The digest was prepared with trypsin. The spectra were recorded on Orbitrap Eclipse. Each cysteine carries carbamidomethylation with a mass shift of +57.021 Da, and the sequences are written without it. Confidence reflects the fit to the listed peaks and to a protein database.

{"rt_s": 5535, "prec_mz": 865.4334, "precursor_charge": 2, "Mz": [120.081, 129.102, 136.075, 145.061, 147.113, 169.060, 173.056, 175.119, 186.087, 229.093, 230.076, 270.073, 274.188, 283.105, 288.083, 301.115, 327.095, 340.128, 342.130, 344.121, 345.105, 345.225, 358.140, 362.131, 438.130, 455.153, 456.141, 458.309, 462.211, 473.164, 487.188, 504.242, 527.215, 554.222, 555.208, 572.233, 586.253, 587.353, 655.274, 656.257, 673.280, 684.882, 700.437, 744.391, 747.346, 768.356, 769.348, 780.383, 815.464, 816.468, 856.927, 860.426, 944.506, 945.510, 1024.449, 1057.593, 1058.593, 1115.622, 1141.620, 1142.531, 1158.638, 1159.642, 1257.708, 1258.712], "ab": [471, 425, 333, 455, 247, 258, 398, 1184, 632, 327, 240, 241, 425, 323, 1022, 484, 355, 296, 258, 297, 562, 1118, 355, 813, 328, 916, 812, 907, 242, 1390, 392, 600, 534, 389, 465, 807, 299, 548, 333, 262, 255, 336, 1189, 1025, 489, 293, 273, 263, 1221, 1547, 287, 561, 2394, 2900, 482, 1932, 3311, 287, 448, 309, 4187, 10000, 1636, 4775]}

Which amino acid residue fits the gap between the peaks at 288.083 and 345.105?
The separation is 57.022, consistent with glycine (G) at residue mass 57.021.

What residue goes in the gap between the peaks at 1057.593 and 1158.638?
The two peaks differ by 101.045; this matches threonine (T), residue mass 101.048.

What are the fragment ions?
175.119 = y1 +R, 274.188 = y2 +V, 345.225 = y3 +A, 458.309 = y4 +I, 587.353 = y5 +E, 700.437 = y6 +L, 815.464 = y7 +D, 944.506 = y8 +E, 1057.593 = y9 +L, 1158.638 = y10 +T, 1257.708 = y11 +V, 173.056 = b2 +DG, 288.083 = b3 +D, 345.105 = b4 +G, 473.164 = b5 +Q, 572.233 = b6 +V, 673.280 = b7 +T, 1141.620 = y10-NH3, 270.073 = b3-H2O, 327.095 = b4-H2O, 455.153 = b5-H2O, 456.141 = b5-NH3, 554.222 = b6-H2O, 555.208 = b6-NH3, 655.274 = b7-H2O, 656.257 = b7-NH3, 768.356 = b8-H2O, 145.061 = a2, 856.927 = precursor-NH3^2+, 186.087 = internal-GQ, 230.076 = internal-GDG, 301.115 = internal-DGQ

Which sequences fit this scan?
DGDGQVTLEDLEIAVR - high

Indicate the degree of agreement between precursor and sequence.
By calculation the m/z is 865.4338, which means an error of -0.4 ppm.

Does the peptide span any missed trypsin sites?
It has none.